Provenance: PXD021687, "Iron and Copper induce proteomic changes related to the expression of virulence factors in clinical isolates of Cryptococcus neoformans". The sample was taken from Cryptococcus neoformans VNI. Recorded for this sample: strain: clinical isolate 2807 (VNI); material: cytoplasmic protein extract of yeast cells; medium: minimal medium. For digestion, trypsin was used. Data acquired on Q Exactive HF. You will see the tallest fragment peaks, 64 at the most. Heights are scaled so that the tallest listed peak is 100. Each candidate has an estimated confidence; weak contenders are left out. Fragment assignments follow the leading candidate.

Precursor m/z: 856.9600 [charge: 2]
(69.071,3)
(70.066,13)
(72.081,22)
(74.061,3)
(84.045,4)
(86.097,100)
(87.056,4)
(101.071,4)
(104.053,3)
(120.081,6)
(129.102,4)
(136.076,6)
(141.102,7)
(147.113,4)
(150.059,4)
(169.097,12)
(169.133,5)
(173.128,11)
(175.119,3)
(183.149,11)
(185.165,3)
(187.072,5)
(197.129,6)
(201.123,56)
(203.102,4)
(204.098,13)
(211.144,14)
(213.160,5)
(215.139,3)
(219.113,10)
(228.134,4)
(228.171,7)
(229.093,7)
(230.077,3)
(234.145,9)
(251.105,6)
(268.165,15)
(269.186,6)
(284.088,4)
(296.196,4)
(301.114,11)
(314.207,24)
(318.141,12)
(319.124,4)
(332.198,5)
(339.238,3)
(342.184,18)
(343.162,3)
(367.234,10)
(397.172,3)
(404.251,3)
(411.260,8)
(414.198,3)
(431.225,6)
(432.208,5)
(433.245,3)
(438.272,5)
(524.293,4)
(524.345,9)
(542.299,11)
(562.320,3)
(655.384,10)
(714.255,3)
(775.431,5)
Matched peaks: {"y2 +NA": 204.098, "y3 +N": 318.141, "y4 +I": 431.225, "b2 +SL": 201.123, "b3 +I": 314.207, "b4 +P": 411.260, "b5 +I": 524.345, "b6 +M": 655.384, "y2-NH3": 187.072, "y3-NH3": 301.114, "y4-NH3": 414.198, "b3-H2O": 296.196, "a2": 173.128, "internal IP-CO": 183.149, "internal IP": 211.144, "internal IN": 228.134, "internal NN": 229.093, "internal PIM": 342.184, "P immonium": 70.066, "L/I immonium": 86.097, "N immonium": 87.056, "M immonium": 104.053}
Proposed sequence: SLIPIMPWGSSIINNA
Est. probability: 99%
Close rivals: none
Molecular formula: C78H125N19O22S
Mass error: +5.1 ppm
Bonds covered: 8 of 15
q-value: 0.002
Termini: one end was not made by the enzyme
Order taken from the database: S1-L2, P7-I12, N15-A16